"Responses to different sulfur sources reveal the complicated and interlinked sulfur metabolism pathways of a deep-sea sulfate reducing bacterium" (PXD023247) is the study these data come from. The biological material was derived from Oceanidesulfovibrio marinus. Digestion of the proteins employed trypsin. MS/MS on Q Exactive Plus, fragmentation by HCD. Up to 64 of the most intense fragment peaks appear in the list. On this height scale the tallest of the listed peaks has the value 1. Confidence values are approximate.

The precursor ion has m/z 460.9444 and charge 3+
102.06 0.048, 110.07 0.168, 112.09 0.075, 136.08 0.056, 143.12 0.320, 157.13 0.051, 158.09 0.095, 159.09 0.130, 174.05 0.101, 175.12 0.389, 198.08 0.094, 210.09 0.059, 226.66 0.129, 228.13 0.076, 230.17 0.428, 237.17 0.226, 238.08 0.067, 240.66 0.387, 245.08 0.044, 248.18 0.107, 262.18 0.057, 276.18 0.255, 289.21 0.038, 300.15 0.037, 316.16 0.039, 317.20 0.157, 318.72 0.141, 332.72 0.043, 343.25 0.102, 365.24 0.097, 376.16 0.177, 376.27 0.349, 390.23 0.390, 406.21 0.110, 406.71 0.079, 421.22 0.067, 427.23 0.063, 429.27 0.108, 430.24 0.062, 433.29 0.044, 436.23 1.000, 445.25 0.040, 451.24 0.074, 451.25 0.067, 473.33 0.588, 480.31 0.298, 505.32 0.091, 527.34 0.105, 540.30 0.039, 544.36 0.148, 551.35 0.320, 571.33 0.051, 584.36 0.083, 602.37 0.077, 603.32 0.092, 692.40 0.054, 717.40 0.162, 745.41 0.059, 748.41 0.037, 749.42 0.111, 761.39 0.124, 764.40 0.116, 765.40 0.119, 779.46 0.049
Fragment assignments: 473.33 is y2 | 230.17 is cleaved tag | 390.23 is b5 2+ | 240.66 is b2 2+ | 376.27 is y1 | 551.35 is b3 | 480.31 is b2 | 276.18 is b3 2+ | 237.17 is y2 2+ | 110.07 is immonium H | 717.40 is y4 | 343.25 is b1 | 584.36 is y3-H2O | 602.37 is y3 | 779.46 is b5 | 102.06 is immonium E | 332.72 is b4 2+ | 300.15 is int AID
Hits:
  (tmt)-LHAIDEPK(tmt)	90%
PTMs: a TMT 6/10/11-plex tag on the N-terminus and a TMT 6/10/11-plex tag on K8 | Molecular formula: C57[13C]8H107N13[15N]2O17 | Calculated monoisotopic mass: 1379.8178 Da | Organism: Oceanidesulfovibrio marinus | Precursor neutral mass: 1379.811 Da